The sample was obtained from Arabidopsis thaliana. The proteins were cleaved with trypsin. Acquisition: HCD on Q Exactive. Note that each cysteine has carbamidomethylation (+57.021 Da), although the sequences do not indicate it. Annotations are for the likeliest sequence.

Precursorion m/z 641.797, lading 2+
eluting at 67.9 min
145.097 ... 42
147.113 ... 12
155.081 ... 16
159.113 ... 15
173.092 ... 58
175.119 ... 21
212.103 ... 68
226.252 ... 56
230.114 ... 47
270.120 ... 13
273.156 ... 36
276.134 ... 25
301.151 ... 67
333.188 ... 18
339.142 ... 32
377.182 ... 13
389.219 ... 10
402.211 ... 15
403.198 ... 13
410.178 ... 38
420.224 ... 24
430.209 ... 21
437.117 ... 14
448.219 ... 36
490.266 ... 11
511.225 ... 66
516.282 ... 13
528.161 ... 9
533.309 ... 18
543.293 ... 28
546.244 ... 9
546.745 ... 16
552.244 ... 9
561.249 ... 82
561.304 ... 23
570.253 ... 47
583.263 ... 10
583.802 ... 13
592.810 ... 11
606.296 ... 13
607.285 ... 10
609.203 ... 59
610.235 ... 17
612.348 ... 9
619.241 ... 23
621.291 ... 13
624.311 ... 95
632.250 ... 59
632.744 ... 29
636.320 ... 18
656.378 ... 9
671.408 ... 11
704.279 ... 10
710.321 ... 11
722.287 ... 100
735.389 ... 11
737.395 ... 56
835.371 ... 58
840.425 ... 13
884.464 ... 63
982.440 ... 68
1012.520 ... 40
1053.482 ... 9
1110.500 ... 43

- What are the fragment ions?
  270.120 y2 | 437.117 y3 | 609.203 y5 | 722.287 y6 | 835.371 y7 | 982.440 y8 | 1053.482 y9 | 1110.500 y10 | 173.092 b2 | 230.114 b3 | 301.151 b4 | 448.219 b5 | 561.304 b6 | 339.142 y3-H3PO4 | 410.178 y4-H3PO4 | 511.225 y5-H3PO4 | 624.311 y6-H3PO4 | 704.279 y6-H2O | 737.395 y7-H3PO4 | 884.464 y8-H3PO4 | 1012.520 y10-H3PO4 | 546.745 y10-H2O(2+) | 155.081 b2-H2O | 212.103 b3-H2O | 430.209 b5-H2O | 543.293 b6-H2O | 656.378 b7-H2O | 145.097 a2 | 273.156 a4 | 420.224 a5 | 533.309 a6 | 592.810 precursor-H3PO4(2+) | 276.134 int GAF | 377.182 int TGAF | 389.219 int GAFI

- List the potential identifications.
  {"ATGAFILTAS[Phospho]HN": "99%"}

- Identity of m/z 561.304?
  m/z 561.304 is b6: the first 6 residues (ATGAFI), charge 1+.

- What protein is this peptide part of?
  Probable phosphoglucomutase, cytoplasmic 1 (At1g23190, O49299), residues 114 to 125 (not unique: other genes encoding it, 8).

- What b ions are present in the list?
  b2, b3, b4, b5 and b6.

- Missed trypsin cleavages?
  Count: 0.